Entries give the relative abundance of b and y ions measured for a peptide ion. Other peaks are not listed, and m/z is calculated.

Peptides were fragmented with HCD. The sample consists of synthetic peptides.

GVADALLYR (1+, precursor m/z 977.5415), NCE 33
821.452: 2 = y7; 803.430: 2 = b8; 750.414: 3 = y6
640.366: 7 = b7; 635.388: 100 = y5; 564.350: 3 = y4
527.282: 16 = b6; 451.266: 5 = y3; 414.198: 12 = b5
343.161: 7 = b4; 338.182: 7 = y2; 228.134: 2 = b3
175.119: 24 = y1; 157.097: 1 = b2

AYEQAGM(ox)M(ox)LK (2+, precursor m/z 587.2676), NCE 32
939.427: 47 = y8; 810.385: 38 = y7; 682.326: 98 = y6
611.289: 87 = y5; 563.246: 6 = b5; 554.268: 5 = y4
551.749: 2 = y9 2+; 492.209: 7 = b4; 407.232: 19 = y3
405.696: 4 = y7 2+; 364.150: 21 = b3; 341.667: 9 = y6 2+
306.148: 4 = y5 2+; 260.197: 9 = y2; 235.108: 100 = b2
147.113: 17 = y1

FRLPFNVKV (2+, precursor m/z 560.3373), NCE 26
1002.588: 3 = b8; 874.493: 100 = b7; 816.498: 3 = y7
775.425: 43 = b6; 703.414: 3 = y6; 661.382: 10 = b5
501.798: 8 = b8 2+; 459.293: 2 = y4; 437.750: 7 = b7 2+
417.261: 6 = b3; 388.216: 12 = b6 2+; 345.250: 5 = y3
304.177: 4 = b2; 246.181: 34 = y2; 118.086: 1 = y1

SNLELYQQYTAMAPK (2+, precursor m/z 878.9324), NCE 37
1313.656: 3 = y11; 1200.572: 11 = y10; 1037.508: 9 = y9
909.450: 12 = y8; 781.391: 15 = y7; 618.328: 15 = y6
517.280: 11 = y5; 446.243: 9 = y4; 444.209: 19 = b4
315.203: 19 = y3; 315.166: 40 = b3; 244.166: 54 = y2
202.082: 100 = b2; 147.113: 22 = y1

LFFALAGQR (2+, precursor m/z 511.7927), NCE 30
909.494: 10 = y8; 762.426: 100 = y7; 615.357: 50 = y6
544.320: 40 = y5; 479.265: 6 = b4; 431.236: 38 = y4
408.228: 13 = b3; 381.716: 2 = y7 2+; 360.199: 20 = y3
303.178: 1 = y2; 272.664: 2 = y5 2+; 261.160: 47 = b2
175.119: 6 = y1

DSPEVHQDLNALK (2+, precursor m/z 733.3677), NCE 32
1319.623: 5 = b12; 1263.669: 6 = y11; 1206.539: 18 = b11
1166.616: 7 = y10; 1135.501: 8 = b10; 1037.574: 17 = y9
1021.458: 8 = b9; 938.505: 66 = y8; 908.374: 8 = b8
801.446: 32 = y7; 793.348: 8 = b7; 675.854: 27 = y12 2+
673.388: 22 = y6; 665.289: 12 = b6; 632.338: 100 = y11 2+
603.773: 7 = b11 2+; 583.812: 2 = y10 2+; 568.254: 7 = b10 2+
558.361: 21 = y5; 528.230: 11 = b5; 519.291: 22 = y9 2+
511.233: 4 = b9 2+; 469.756: 28 = y8 2+; 445.277: 12 = y4
429.162: 36 = b4; 331.234: 15 = y3; 300.119: 5 = b3
260.197: 30 = y2; 203.066: 10 = b2; 147.113: 54 = y1

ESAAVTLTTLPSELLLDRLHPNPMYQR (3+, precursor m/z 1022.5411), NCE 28
1389.752: 8 = y24 2+; 1354.234: 21 = y23 2+; 1311.674: 6 = y10
1304.699: 100 = y22 2+; 1254.176: 42 = y21 2+; 1197.634: 85 = y20 2+
1155.573: 4 = y9; 1147.110: 51 = y19 2+; 1096.586: 25 = y18 2+
1042.489: 4 = y8; 1040.044: 89 = y17 2+; 991.517: 6 = y16 2+
905.430: 8 = y7; 883.480: 6 = y14 2+; 826.938: 2 = y13 2+
773.404: 2 = b8; 694.334: 4 = y5; 672.356: 4 = b7
656.341: 23 = y10 2+; 559.272: 6 = b6; 458.225: 11 = b5
359.156: 38 = b4; 288.119: 19 = b3; 217.082: 4 = b2
175.119: 9 = y1

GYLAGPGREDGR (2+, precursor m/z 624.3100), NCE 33
1073.501: 4 = b11; 1016.480: 74 = b10; 914.444: 3 = y9
901.453: 5 = b9; 843.407: 3 = y8; 786.385: 2 = y7
772.410: 2 = b8; 616.309: 3 = b7; 595.799: 3 = y11 2+
514.268: 7 = y10 2+; 476.210: 3 = y4; 462.235: 1 = b5
457.726: 7 = y9 2+; 422.207: 6 = y8 2+; 405.213: 1 = b4
393.696: 3 = y7 2+; 347.167: 8 = y3; 334.176: 20 = b3
232.140: 100 = y2; 221.092: 17 = b2; 175.119: 8 = y1

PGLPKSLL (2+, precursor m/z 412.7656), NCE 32
727.471: 13 = y7; 693.429: 5 = b7; 670.450: 10 = y6
580.345: 9 = b6; 557.366: 98 = y5; 493.313: 5 = b5
460.313: 12 = y4; 365.218: 10 = b4; 347.218: 8 = b7 2+
332.218: 2 = y3; 290.676: 8 = b6 2+; 279.186: 1 = y5 2+
268.166: 31 = b3; 247.160: 2 = b5 2+; 245.186: 8 = y2
155.081: 100 = b2; 132.102: 17 = y1

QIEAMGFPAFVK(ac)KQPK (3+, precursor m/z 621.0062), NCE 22
1084.651: 2 = y9; 866.976: 2 = y15 2+; 810.434: 61 = y14 2+
745.913: 43 = y13 2+; 710.394: 49 = y12 2+; 644.874: 100 = y11 2+
616.364: 8 = y10 2+; 542.829: 18 = y9 2+; 371.193: 1 = b3
242.150: 7 = b2

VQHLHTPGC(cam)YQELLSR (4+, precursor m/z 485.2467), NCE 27
1193.552: 3 = b10; 1030.489: 6 = b9; 870.458: 2 = b8
782.372: 2 = b13 2+; 745.420: 5 = y6; 725.830: 33 = b12 2+
716.384: 15 = b6; 661.309: 29 = b11 2+; 617.362: 73 = y5
615.336: 7 = b5; 611.798: 3 = y10 2+; 597.280: 40 = b10 2+
515.748: 79 = b9 2+; 488.319: 65 = y4; 484.223: 3 = b12 3+
478.277: 3 = b4; 441.208: 3 = b11 3+; 435.733: 9 = b8 2+
375.235: 100 = y3; 373.214: 1 = y6 2+; 365.193: 5 = b3
358.696: 4 = b6 2+; 308.172: 2 = b5 2+; 262.151: 37 = y2
244.663: 5 = y4 2+; 228.134: 9 = b2; 188.121: 3 = y3 2+
175.119: 8 = y1

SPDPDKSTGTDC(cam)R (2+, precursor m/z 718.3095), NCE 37
1251.527: 9 = y11; 1136.500: 51 = y10; 1101.469: 8 = b11
1039.447: 14 = y9; 924.420: 33 = y8; 796.325: 71 = y7
709.293: 34 = y6; 674.794: 10 = y12 2+; 640.294: 3 = b6
626.267: 8 = y11 2+; 608.246: 17 = y5; 568.754: 60 = y10 2+
520.227: 3 = y9 2+; 512.199: 10 = b5; 462.714: 11 = y8 2+
335.150: 100 = y2; 300.119: 31 = b3; 185.092: 26 = b2
175.119: 5 = y1

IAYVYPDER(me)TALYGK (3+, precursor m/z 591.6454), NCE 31
1425.737: 2 = y12; 1326.669: 11 = y11; 1293.647: 1 = b11
1222.610: 4 = b10; 1163.605: 36 = y10; 1066.553: 3 = y9
951.526: 9 = y8; 830.422: 22 = y14 2+; 822.483: 2 = y7
794.904: 42 = y13 2+; 713.372: 30 = y12 2+; 663.838: 100 = y11 2+
652.366: 1 = y6; 582.306: 72 = y10 2+; 533.780: 3 = y9 2+
480.282: 3 = y4; 476.267: 27 = y8 2+; 447.260: 3 = b4
367.198: 14 = y3; 348.192: 14 = b3; 204.134: 18 = y2
185.128: 30 = b2; 147.113: 6 = y1